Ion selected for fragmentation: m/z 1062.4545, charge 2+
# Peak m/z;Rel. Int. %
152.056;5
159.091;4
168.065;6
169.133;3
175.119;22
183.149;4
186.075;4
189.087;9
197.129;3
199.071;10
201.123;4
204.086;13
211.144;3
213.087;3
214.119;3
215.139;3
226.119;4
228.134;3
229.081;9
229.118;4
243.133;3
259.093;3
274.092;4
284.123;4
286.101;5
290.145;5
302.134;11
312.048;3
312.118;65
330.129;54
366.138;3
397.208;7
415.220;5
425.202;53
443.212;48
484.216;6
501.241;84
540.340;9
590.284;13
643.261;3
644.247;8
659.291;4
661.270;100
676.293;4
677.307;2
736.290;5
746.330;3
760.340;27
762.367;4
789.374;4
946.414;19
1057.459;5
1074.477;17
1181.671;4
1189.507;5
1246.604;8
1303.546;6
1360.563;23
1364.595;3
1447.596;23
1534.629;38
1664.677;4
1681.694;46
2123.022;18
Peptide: [+42.0106]-ADTIFSSGNDQWVC[+57.0215]PNDR
Probability: 0.99
Mods: acetylation on the N-terminus and carbamidomethylation on C14; Error: -3.3 ppm; Explained intensity: 81%; Backbone bonds with an ion: 15 of 17; Source protein: Rab effector Noc2 (Rph3al, Q768S4); Residues: 2-19; Organism: Mus musculus; Measured neutral mass: 2122.894 Da
Peak identities: 159.091 imm. W, 175.119 y1, 197.129 internal TI-18, 215.139 internal TI, 229.081 b2, 290.145 y2, 302.134 a3, 312.118 b3-18, 330.129 b3, 415.220 a4, 425.202 b4-18, 443.212 b4, 484.216 y4-17, 501.241 y4, 590.284 b5, 643.261 y5-18, 644.247 y5-17, 661.270 y5, 677.307 b6, 746.330 b7-18, 760.340 y6, 946.414 y7, 1057.459 y8-17, 1074.477 y8, 1189.507 y9, 1303.546 y10, 1360.563 y11, 1447.596 y12, 1534.629 y13, 1664.677 y14-17, 1681.694 y14

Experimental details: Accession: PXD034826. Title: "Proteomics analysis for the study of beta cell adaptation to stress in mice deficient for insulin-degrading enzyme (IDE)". Species of origin: Mus musculus. Conditions of this sample: strain: NOD; material: pancreatic islets. enzyme=trypsin. Mass spectrometer used: timsTOF. Multiply charged fragments may be listed at their singly charged m/z, since the data were charge-deconvoluted.